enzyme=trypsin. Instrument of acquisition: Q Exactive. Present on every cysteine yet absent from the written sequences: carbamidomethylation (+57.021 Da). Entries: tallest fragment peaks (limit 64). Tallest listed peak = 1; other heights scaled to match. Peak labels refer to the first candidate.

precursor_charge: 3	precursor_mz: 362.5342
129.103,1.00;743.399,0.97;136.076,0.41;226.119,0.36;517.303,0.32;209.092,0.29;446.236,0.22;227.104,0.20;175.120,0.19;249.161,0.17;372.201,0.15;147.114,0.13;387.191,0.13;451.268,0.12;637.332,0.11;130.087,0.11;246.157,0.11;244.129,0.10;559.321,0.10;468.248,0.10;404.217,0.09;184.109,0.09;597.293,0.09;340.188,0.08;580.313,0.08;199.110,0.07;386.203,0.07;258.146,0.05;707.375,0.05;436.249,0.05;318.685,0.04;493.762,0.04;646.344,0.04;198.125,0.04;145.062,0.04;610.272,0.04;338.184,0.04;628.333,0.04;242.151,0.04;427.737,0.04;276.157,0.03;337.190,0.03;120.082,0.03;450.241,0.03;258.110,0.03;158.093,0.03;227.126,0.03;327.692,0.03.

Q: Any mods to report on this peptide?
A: No, none.

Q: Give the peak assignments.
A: 147.114 y1+, 276.157 y2+, 404.217 y3+, 517.303 y4+, 646.344 y5+, 743.399 y6+, 372.201 y6++, 436.249 y7++, 493.762 y8++, 129.103 y1-H2O+, 130.087 y1-NH3+, 258.146 y2-H2O+, 386.203 y3-H2O+, 387.191 y3-NH3+, 628.333 y5-H2O+, 427.737 y7-NH3++, 340.188 int PEI, 468.248 int PEIQ, 597.293 int PEIQE

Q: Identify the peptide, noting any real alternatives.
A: VDKPEIQEK 0.99

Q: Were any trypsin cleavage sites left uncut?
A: It has none.

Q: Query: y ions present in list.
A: y1, y2, y3, y4, y5, y6, y7 and y8.